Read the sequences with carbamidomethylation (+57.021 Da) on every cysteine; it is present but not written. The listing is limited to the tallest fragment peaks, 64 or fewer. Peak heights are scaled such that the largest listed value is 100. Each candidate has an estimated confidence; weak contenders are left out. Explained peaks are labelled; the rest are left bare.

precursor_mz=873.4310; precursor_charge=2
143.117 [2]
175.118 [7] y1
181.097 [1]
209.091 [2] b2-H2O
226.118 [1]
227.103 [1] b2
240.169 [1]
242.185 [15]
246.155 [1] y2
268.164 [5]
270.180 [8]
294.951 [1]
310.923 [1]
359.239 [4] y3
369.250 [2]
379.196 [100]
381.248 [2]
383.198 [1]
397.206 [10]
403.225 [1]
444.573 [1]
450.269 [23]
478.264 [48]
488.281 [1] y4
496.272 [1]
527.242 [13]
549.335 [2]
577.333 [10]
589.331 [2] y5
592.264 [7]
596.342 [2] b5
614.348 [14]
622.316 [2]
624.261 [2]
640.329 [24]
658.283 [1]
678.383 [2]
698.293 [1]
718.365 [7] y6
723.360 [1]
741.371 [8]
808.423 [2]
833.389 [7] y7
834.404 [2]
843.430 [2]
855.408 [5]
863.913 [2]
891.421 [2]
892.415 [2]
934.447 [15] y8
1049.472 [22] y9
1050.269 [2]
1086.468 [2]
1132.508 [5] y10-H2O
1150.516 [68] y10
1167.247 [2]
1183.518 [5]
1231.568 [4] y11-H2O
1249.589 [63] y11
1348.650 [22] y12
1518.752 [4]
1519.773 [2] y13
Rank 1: EPK(carb)VVTDTDETELAR [55%]; or (carb)-EPKVVTDTDETELAR [45%]
Too few site-determining ions to place the modification firmly.
Protein match: Eukaryotic translation initiation factor 2 subunit 1 (EIF2S1, P05198) | Protein positions: 274-288 | Measured neutral mass: 1744.847 Da

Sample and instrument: Organism(s): Homo sapiens. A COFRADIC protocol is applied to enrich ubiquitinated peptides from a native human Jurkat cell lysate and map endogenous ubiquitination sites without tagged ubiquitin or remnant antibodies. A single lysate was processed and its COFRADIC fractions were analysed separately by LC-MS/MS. Recorded for this sample: run type: fraction series; strain: Jurkat; material: cell lysate; extract: ubiquitinated peptides (COFRADIC enrichment); method: Q Exactive. Fragmentation type: HCD.